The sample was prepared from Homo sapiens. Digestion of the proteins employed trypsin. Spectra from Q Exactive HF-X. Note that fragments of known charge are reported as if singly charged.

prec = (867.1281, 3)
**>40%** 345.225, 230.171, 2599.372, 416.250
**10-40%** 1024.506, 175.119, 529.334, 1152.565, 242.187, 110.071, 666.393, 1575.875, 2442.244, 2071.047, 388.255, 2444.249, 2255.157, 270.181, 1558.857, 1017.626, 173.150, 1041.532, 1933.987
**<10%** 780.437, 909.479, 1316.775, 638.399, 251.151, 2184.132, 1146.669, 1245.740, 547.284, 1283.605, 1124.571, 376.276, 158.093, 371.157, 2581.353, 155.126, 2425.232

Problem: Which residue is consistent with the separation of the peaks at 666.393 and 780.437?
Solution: A residue mass of 114.043, that of asparagine (N), matches the observed gap of 114.044.

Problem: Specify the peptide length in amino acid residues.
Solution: Length: 18 residues.

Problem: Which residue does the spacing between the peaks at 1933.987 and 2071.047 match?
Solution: gap=137.060; residue=histidine (H); residue mass=137.059

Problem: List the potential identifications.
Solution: [TMT6plex]-WLHNEDQMAVEK[TMT6plex]LSDGIR
Confidence: 99%

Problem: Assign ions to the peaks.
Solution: y1 (175.119), y3 (345.225), y5 (547.284), y7 (1017.626), y8 (1146.669), y9 (1245.740), y10 (1316.775), y12 (1575.875), y15 (1933.987), y16 (2071.047), y17 (2184.132), b1 (416.250), b2 (529.334), b3 (666.393), b4 (780.437), b5 (909.479), b6 (1024.506), b7 (1152.565), b8 (1283.605), b15 (2255.157), y1-17 (158.093), y12-17 (1558.857), a1 (388.255), a3 (638.399), a7 (1124.571), parent (2599.372), internal LH (251.151), immonium H (110.071), intact tag (230.171)

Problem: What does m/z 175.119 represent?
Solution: The peak at m/z 175.119 is assigned to y1, which represents the last residue (R), charge 1+.